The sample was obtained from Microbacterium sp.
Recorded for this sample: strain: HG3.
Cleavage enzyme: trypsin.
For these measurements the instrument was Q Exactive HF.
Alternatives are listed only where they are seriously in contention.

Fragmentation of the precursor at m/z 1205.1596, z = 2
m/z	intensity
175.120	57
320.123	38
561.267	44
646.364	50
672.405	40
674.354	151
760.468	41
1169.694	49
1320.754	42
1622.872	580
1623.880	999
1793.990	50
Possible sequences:
- AIGFDLGIPGPSDLGVVEGLLVDR (50%)
- AIGFDLGIPGPSDLGVVEGLIVDR (5%)
- another sequence or form (45%)
These differ only by I and L, which have the same mass.
Annotation for the first candidate: 175.120 y1, 320.123 internal GFD, 672.405 y6, 674.354 b7, 1169.694 y11, 1622.872 y16, 1623.880 y16 iso1